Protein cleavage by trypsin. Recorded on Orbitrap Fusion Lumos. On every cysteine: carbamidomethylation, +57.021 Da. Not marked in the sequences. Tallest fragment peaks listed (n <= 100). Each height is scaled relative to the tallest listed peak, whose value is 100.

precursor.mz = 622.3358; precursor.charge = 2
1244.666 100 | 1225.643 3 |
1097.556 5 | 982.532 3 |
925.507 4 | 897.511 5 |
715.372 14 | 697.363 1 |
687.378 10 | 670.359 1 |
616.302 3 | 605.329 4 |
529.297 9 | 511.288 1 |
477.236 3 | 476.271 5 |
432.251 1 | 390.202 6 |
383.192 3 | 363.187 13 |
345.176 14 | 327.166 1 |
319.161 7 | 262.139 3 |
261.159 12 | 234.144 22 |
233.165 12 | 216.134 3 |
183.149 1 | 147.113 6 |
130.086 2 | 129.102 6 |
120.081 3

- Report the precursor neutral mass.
  First m/z − 1.00728, then × 2: 1242.657 Da.

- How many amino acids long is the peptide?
  12 residues.

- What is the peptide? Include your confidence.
  RPSSTSVPLGDK
Chance of being right: 0.99

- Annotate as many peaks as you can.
  y1-H2O+ (129.102), y1-NH3+ (130.086), y1+ (147.113), y2+ (262.139), y3+ (319.161), int. PLGD (383.192), y5-H2O+ (511.288), y5+ (529.297), b6+ (616.302), a7+ (687.378), b7-H2O+ (697.363), b7+ (715.372), a9+ (897.511), b9+ (925.507), b10+ (982.532), b11+ (1097.556)